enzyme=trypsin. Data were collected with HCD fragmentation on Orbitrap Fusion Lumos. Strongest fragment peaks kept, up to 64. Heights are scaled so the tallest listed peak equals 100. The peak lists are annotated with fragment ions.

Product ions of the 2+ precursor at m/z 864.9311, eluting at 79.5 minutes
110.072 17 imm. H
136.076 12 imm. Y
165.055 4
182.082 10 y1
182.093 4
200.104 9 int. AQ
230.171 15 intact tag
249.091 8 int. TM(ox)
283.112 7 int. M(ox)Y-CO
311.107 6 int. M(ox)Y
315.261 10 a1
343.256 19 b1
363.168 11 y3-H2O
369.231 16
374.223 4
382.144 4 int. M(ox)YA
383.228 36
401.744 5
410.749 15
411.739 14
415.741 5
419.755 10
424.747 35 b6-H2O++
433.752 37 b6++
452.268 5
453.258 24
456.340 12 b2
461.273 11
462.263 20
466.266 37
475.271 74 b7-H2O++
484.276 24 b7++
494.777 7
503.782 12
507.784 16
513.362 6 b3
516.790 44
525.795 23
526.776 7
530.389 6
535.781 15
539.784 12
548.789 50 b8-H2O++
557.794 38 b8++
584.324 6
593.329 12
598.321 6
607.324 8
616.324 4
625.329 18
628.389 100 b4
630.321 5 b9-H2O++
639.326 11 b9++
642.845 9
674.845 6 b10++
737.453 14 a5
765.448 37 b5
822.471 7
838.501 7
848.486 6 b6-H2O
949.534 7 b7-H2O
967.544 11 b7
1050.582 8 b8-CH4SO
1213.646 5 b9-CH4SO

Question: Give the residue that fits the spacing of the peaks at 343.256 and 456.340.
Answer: The two peaks differ by 113.084; this matches leucine or isoleucine (L/I), residue mass 113.084.

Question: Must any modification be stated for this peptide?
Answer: Yes. Reportable: a TMT 6/10/11-plex tag on the N-terminus and oxidation on M8.

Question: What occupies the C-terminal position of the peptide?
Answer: Tyrosine (Y).

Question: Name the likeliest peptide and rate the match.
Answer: (tmt)-IIGDHTTM(ox)YAQAY
Confidence: almost certain
Alternative assignments: none

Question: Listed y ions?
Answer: y1.

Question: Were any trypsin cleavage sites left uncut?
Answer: It has none.

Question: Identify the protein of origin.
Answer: Pyruvate:ferredoxin oxidoreductase (Dhaf_0054, B8FY18), residues 438 to 450.

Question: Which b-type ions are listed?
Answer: b1, b2, b3, b4, b5, b6, b7, b8, b9 and b10.